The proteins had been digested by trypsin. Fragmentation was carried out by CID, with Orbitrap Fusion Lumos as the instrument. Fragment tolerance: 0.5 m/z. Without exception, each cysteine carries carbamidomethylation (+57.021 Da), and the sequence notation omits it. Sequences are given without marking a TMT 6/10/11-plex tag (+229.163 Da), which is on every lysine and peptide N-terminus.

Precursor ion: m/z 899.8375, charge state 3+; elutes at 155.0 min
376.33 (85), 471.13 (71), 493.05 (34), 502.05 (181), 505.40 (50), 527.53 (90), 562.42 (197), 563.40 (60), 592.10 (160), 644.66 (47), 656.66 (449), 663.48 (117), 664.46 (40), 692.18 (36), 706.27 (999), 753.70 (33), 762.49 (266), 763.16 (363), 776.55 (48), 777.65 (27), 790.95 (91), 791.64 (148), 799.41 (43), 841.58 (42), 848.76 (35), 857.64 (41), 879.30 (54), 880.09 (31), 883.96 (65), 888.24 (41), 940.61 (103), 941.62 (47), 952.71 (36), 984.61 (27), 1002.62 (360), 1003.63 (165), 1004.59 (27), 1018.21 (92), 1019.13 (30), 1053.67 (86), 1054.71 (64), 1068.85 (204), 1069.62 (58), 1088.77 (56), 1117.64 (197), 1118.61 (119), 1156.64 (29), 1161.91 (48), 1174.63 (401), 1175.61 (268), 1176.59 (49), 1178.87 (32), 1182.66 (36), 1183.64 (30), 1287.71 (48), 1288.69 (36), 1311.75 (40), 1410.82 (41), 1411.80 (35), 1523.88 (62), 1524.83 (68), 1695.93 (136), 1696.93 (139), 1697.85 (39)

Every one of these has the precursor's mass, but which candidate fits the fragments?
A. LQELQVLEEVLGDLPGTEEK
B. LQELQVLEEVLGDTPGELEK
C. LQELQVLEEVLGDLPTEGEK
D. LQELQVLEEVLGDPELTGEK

D, namely LQELQVLEEVLGDPELTGEK.

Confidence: 99%
Matched peaks:
706.27 → b10^2+
656.66 → b9^2+
1174.63 → y9
1002.62 → y7
1175.61 → y9 M+1
762.49 → b11^2+
1068.85 → b17^2+
1117.64 → y8
562.42 → y3
502.05 → y7^2+
1003.63 → y7 M+1
592.10 → b8^2+
1696.93 → b13 M+1
1695.93 → b13
1118.61 → y8 M+1
663.48 → y4
940.61 → b6
1018.21 → b16^2+
790.95 → b12^2+
527.53 → b7^2+
1053.67 → b7
376.33 → y1
1524.83 → b11 M+1
1054.71 → b7 M+1
1523.88 → b11
563.40 → y3 M+1
505.40 → y2
1287.71 → y10
776.55 → y5
1161.91 → b19^2+
644.66 → y10^2+
941.62 → b6 M+1
841.58 → b5
1410.82 → b10
1311.75 → b9
664.46 → y4 M+1
952.71 → b15-H2O^2+
1182.66 → b8
1288.69 → y10 M+1
848.76 → b13^2+
1411.80 → b10 M+1
1183.64 → b8 M+1
1156.64 → y9-H2O
777.65 → y5 M+1